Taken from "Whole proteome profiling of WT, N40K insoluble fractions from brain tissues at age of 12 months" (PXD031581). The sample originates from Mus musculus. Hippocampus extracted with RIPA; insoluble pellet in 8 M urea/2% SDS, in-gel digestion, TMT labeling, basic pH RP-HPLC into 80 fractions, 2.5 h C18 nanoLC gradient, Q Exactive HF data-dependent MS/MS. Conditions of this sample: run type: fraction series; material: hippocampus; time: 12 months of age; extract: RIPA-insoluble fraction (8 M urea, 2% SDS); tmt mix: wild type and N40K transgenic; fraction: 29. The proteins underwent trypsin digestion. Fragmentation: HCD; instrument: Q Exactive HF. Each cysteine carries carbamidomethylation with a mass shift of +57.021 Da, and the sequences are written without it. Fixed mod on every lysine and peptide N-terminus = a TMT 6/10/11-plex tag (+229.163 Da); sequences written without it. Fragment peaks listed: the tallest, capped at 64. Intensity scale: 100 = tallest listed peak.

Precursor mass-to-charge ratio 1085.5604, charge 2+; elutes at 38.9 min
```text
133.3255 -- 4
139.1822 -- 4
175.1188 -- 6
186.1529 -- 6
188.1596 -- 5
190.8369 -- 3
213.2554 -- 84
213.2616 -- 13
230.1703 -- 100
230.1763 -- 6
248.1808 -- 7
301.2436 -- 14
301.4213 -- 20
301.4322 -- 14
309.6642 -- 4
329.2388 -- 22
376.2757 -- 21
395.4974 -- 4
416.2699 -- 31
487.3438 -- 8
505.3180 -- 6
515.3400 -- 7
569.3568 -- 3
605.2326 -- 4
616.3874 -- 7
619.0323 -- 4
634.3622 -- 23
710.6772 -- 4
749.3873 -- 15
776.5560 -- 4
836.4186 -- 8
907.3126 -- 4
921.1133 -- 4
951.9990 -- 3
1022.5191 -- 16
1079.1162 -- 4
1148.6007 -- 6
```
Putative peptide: VSVTTNTTDSVSDEEK
Assignment confidence: very strong, 99%
Lower-ranked matches: nothing close
Elemental formula: C84[13C]8H154N20[15N]2O37 | Calculated monoisotopic mass: 2169.1054 Da | Share of listed intensity explained: 57% | Cleavages seen: 10 of 15 | Taxon: Mus musculus | Neutral mass: 2169.106 Da | Residues the ladder does not order: T5-D9, S10-V11
Fragment annotation: intact tag 230.1703, a(1) 301.2436, b(1) 329.2388, y(1) 376.2757, b(2) 416.2699, a(3) 487.3438, y(2) 505.3180, b(3) 515.3400, b(4) 616.3874, y(3) 634.3622, y(4) 749.3873, y(5) 836.4186, y(7) 1022.5191, b(9) 1148.6007